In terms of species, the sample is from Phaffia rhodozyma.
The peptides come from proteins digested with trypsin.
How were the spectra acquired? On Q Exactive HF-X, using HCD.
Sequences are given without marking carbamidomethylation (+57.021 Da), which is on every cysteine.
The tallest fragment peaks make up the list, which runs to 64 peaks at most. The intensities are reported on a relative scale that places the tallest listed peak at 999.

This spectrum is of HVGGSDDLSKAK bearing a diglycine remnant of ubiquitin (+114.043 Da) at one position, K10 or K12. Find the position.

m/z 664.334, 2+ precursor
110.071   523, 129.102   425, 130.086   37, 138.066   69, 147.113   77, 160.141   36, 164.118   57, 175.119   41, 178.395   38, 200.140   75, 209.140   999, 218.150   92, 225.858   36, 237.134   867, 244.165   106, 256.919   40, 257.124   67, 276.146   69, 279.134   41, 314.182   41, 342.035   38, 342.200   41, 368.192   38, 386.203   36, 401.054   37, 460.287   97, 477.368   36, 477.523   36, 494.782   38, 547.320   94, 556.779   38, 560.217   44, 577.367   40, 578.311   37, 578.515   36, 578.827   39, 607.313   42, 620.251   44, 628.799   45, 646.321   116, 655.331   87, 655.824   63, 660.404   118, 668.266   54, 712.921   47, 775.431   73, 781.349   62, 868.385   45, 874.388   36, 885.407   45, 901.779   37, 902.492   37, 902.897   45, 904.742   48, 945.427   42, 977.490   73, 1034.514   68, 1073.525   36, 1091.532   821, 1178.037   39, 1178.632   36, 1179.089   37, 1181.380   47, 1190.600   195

The modified residue is K10: HVGGSDDLSK[+114.0429]AK. K10, not K12, is consistent with y1 at 147.113 and y2 at 218.150.

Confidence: almost certain
Peak assignments: 110.07 imm(H); 129.10 y1-H2O; 130.09 y1-NH3; 147.11 y1; 200.14 y2-H2O; 209.14 a2; 218.15 y2; 237.13 b2; 276.15 b3-H2O; 314.18 int(K[+114.0429]A); 460.29 y3; 547.32 y4; 655.33 p-H2O²⁺; 655.82 p-NH3²⁺; 660.40 y5; 668.27 b7; 775.43 y6; 781.35 b8; 868.39 b9; 977.49 y8; 1034.51 y9; 1073.53 y10-H2O; 1091.53 y10; 1190.60 y11